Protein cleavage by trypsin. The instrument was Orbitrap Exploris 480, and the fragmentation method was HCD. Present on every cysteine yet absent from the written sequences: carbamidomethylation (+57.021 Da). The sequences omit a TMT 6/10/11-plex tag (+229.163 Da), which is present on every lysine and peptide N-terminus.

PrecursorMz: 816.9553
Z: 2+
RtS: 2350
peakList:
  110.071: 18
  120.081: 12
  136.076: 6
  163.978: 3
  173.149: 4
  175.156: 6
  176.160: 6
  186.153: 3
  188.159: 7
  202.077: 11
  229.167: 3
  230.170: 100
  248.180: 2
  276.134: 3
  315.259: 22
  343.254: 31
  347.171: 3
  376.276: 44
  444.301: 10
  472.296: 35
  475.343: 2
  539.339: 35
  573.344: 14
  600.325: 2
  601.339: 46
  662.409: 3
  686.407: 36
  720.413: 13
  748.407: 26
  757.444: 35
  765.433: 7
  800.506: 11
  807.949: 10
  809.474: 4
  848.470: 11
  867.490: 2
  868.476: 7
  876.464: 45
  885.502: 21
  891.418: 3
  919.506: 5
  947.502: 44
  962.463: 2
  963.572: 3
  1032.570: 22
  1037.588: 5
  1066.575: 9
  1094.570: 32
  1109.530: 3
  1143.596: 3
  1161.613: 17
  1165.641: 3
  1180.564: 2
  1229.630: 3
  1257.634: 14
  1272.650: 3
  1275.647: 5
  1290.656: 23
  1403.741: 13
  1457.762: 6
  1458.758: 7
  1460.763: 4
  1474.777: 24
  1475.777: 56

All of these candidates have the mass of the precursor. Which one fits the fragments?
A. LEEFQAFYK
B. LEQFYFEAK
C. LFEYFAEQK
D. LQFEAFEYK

Pick A, LEEFQAFYK. b and y ion matches: 16 for A, 6 for B, 5 for C and 6 for D.

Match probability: 0.99
Peak assignments:
m/z 376.276: y1
m/z 539.339: y2
m/z 686.407: y3
m/z 757.444: y4
m/z 885.502: y5
m/z 1032.570: y6
m/z 1161.613: y7
m/z 1290.656: y8
m/z 343.254: b1
m/z 472.296: b2
m/z 601.339: b3
m/z 748.407: b4
m/z 876.464: b5
m/z 947.502: b6
m/z 1094.570: b7
m/z 1257.634: b8
m/z 868.476: y5-17
m/z 1143.596: y7-18
m/z 1272.650: y8-18
m/z 315.259: a1
m/z 444.301: a2
m/z 573.344: a3
m/z 720.413: a4
m/z 848.470: a5
m/z 919.506: a6
m/z 1066.575: a7
m/z 807.949: precursor-18^2
m/z 276.134: int(FQ)
m/z 347.171: int(FQA)
m/z 120.081: imm F
m/z 136.076: imm Y
m/z 230.170: whole tag